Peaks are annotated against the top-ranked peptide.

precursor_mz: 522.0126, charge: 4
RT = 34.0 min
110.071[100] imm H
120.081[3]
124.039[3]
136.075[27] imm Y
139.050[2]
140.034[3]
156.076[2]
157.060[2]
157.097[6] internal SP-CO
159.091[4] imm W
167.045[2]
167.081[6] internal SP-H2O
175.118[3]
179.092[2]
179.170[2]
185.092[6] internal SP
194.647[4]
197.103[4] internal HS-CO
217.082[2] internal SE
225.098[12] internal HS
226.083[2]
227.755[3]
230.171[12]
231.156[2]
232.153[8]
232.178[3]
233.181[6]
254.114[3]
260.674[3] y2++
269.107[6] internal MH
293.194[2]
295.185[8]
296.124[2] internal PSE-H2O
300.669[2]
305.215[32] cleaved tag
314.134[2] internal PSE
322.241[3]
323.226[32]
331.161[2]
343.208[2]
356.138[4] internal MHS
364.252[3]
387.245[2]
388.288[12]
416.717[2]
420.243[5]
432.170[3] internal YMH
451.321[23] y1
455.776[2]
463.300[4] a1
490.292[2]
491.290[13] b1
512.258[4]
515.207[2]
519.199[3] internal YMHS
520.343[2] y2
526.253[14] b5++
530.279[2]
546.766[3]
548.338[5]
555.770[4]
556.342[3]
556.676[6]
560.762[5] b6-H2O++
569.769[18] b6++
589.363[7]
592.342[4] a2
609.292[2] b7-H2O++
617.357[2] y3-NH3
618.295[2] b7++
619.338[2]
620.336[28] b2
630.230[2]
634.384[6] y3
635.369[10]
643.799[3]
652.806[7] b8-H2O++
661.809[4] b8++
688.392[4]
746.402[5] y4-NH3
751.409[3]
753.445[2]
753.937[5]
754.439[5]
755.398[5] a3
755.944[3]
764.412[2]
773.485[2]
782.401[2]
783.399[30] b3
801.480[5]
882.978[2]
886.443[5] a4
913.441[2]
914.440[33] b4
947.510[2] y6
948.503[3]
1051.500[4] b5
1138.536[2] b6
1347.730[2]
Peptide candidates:
1. [TMTpro]-WEYMHSPSENS[Dehydrated]K[TMTpro] (confidence 85%)
PTMs: a TMTpro tag on the N-terminus, dehydration on S11 and a TMTpro tag on K12
Molecular formula: C81[13C]14H139N19[15N]4O27S
Calculated monoisotopic mass: 2084.0283 Da
Error: -3.3 ppm
Protein: Oxygen-dependent coproporphyrinogen-III oxidase, mitochondrial (CPOX, P36551)
Measured neutral mass: 2084.021 Da

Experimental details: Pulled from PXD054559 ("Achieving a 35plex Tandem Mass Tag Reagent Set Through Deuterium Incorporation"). Species: Homo sapiens. The sample: material: cells. Proteins were proteolysed with trypsin. For these spectra the fragmentation method was HCD.